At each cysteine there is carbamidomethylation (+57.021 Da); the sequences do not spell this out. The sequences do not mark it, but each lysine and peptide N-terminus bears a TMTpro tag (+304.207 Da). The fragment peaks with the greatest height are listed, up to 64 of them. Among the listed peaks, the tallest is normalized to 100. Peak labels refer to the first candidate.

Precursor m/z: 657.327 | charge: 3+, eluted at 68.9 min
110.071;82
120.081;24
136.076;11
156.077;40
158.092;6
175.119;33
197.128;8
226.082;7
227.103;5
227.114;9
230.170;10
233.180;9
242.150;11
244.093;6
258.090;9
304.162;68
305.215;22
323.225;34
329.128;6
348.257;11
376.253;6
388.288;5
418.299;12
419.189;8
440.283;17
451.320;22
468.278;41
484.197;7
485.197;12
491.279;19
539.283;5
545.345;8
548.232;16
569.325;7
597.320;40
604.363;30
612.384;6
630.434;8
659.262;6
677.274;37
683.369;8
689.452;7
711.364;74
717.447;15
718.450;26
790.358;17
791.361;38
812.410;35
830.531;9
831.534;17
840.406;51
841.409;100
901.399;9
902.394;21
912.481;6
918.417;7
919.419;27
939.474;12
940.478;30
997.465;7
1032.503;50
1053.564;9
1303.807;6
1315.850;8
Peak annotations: 136.076 imm(Y), 158.092 y1-NH3, 175.119 y1, 304.162 y2, 305.215 whole tag, 419.189 y3, 440.283 a1, 468.278 b1, 548.232 y4, 569.325 a2, 597.320 b2, 659.262 y5-H2O, 677.274 y5, 683.369 a3, 711.364 b3, 790.358 y6, 812.410 a4, 840.406 b4, 901.399 y7-NH3, 918.417 y7, 939.474 b5
Best candidate: YENEVLQLEEDER
Conf.: very high
Formula: C78[13C]7H133N19[15N]2O32
Calculated monoisotopic mass: 1968.9601 Da
Explained intensity: 40%
Bonds covered: 12 of 12
Protein's organism: Rattus norvegicus
Precursor neutral mass: 1968.959 Da
Order not fixed by the main ion series: none

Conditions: The sample originates from Rattus norvegicus. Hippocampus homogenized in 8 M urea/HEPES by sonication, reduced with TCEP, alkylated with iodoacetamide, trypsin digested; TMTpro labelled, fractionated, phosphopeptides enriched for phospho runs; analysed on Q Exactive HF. Conditions of this sample: material: hippocampus; time: aged (70 weeks old at start); tmt mix: ethanol gavage and water gavage rats; fraction: 3. Protein digestion was performed with trypsin. Acquisition was done on Q Exactive HF.